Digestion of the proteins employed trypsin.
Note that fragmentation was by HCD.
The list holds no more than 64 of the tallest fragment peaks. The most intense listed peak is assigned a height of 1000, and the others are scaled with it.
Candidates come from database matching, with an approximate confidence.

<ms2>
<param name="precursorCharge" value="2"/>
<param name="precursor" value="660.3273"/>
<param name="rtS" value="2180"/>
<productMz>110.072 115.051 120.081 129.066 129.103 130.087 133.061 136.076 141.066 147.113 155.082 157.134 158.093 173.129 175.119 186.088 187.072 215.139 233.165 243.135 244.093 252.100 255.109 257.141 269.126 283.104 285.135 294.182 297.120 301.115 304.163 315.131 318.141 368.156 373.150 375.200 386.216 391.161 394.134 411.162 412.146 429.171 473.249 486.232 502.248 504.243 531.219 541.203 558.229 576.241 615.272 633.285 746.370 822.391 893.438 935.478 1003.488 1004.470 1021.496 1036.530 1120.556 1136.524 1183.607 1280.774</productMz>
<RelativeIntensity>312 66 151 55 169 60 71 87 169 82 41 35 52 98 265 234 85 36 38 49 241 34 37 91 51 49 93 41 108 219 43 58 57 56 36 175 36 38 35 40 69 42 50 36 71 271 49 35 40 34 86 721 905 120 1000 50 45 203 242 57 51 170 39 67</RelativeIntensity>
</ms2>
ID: QANALYWSPGGR
Conf.: probable
Competing matches: none close
PTMs: none; Theoretical neutral mass: 1318.6418 Da; Bond coverage: 6 of 11; Measured neutral mass: 1318.640 Da; Order taken from the database: Q1-A2, N3-A4, Y6-W7, P9-G11
Annotated peaks:
136.076: immonium Y
158.093: y1-NH3
175.119: y1
297.120: b3-NH3
368.156: b4-NH3
386.216: y4
473.249: y5
822.391: y7
935.478: y8
1120.556: y10
Probable co-eluting peptide: GGADQFIEEAER, 2+, precursor 661.30. Ions: b2 115.051, b3 186.088, b4 301.115, y2 304.163, y3 375.200, b5 429.171, y4 504.243, b6 576.241, y5 633.285, y6 746.370, y7 893.438, y8 1021.496, y9 1136.524